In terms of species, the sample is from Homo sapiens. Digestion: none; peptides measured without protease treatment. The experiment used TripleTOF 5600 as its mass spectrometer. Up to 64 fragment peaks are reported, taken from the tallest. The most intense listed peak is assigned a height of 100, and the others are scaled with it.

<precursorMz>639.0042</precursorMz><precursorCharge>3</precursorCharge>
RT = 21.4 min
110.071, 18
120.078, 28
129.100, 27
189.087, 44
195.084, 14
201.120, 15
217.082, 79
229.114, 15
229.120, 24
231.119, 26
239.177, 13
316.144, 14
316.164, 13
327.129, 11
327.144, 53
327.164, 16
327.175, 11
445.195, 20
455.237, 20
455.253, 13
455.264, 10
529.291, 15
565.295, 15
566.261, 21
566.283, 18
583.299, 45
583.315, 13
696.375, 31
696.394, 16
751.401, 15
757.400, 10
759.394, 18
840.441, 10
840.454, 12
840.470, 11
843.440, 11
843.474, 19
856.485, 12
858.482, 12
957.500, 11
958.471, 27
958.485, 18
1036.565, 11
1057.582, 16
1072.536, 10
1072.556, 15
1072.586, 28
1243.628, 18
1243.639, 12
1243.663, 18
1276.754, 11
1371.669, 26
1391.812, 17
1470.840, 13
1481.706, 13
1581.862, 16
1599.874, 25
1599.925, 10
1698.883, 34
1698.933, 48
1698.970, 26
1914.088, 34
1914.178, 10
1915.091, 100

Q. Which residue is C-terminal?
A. Asparagine, N.

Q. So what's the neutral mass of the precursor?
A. Applying (m/z − 1.00728) × 3 yields 1913.991 Da.

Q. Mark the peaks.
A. 327.144 is y3 +HGN, 455.237 is y4 +K, 583.299 is y5 +Q, 696.375 is y6 +I, 843.440 is y7 +F, 958.471 is y8 +D, 1057.582 is y9 +V, 529.291 is y9^2, 1243.639 is y11 +SV, 1470.840 is y13 +VK, 1599.874 is y14 +E, 1698.933 is y15 +V, 217.082 is b2 +SE, 316.144 is b3 +V, 445.195 is b4 +E, 759.394 is b7 +VKS, 858.482 is b8 +V, 957.500 is b9 +V, 1072.556 is b10 +D, 566.261 is y5-17, 1581.862 is y14-18, 840.441 is b8-18, 189.087 is a2, 201.120 is internal EV-28, 229.120 is internal EV, 110.071 is imm H, 120.078 is imm F

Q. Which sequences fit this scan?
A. {"SEVEVKSVVDFIQKHGN": "confident"}

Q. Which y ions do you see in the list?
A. y3, y4, y5, y6, y7, y8, y9, y11, y13, y14 and y15.